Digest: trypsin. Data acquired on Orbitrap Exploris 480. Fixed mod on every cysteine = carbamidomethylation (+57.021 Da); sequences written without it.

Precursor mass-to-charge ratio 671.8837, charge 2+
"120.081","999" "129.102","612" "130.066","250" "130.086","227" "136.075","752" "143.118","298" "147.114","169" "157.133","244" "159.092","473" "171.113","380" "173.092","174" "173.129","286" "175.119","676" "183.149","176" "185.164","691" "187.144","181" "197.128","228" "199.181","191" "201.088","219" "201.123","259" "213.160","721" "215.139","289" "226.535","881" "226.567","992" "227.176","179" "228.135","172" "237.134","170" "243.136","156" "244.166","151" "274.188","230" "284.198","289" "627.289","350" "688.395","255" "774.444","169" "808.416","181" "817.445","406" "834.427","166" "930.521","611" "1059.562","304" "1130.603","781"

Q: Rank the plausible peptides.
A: VLAELETALEVR
Certainty: near certain

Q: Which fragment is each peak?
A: 175.119 is y1; 185.164 is a2; 213.160 is b2; 274.188 is y2; 284.198 is b3; 688.395 is y6; 817.445 is y7; 930.521 is y8; 1059.562 is y9; 1130.603 is y10

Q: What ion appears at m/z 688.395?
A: At m/z 688.395 the ion is y6, which denotes the last 6 residues (TALEVR), charge 1+.

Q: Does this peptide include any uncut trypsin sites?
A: None present.

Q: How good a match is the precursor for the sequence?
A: Theoretical m/z 671.8825; mass error +1.8 ppm.

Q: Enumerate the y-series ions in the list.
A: y1, y2, y6, y7, y8, y9 and y10.